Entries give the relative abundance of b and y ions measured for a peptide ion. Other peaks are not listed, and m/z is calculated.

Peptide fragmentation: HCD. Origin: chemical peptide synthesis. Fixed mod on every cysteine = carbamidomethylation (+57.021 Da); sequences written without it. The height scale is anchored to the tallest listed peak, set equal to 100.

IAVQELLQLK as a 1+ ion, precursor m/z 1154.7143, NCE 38
147.113 18 y1
185.128 65 b2
260.197 29 y2
284.197 29 b3
388.255 17 y3
412.255 30 b4
501.340 30 y4
541.298 100 b5
614.424 17 y5
654.382 41 b6
743.466 8 y6
767.466 5 b7
895.525 6 b8

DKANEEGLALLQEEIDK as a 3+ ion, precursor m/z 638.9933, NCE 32
147.113 17 y1
244.129 9 b2
262.140 41 y2
315.166 4 b3
344.151 2 b6²⁺
372.662 4 b7²⁺
375.224 24 y3
381.187 5 y6²⁺
429.204 15 b8²⁺
429.209 15 b4
437.729 16 y7²⁺
464.722 10 b9²⁺
494.271 4 y8²⁺
504.266 27 y4
521.264 3 b10²⁺
529.790 1 y9²⁺
558.252 8 b5
633.309 56 y5
687.294 7 b6
706.357 2 b13²⁺
744.316 97 b7
761.368 95 y6
827.420 1 b15²⁺
857.400 48 b8
874.452 100 y7
928.437 83 b9
987.536 36 y8
1041.521 42 b10
1058.573 20 y9
1154.605 4 b11
1228.678 1 y11

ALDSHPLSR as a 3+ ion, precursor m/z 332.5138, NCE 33
175.119 12 y1
185.128 2 b2
236.648 3 y4²⁺
262.151 5 y2
305.177 7 y5²⁺
348.693 2 y6²⁺
375.235 7 y3
406.206 4 y7²⁺
462.749 1 y8²⁺
472.288 100 y4
609.347 4 y5
696.379 3 y6
811.406 2 y7

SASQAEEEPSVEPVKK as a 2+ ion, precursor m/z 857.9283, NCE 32
147.113 5 y1
159.076 19 b2
246.108 5 b3
275.208 13 y2
374.167 11 b4
374.276 3 y3
442.266 1 y8²⁺
445.204 16 b5
471.329 65 y4
571.309 1 y10²⁺
574.247 7 b6
600.372 14 y5
671.348 3 y12²⁺
699.440 5 y6
703.289 7 b7
735.378 5 y13²⁺
778.894 17 y14²⁺
786.472 5 y7
832.332 9 b8
883.525 100 y8
1012.567 26 y9
1115.485 2 b11
1141.610 34 y10
1244.528 3 b12
1270.652 42 y11
1341.690 39 y12
1469.748 3 y13
1556.780 1 y14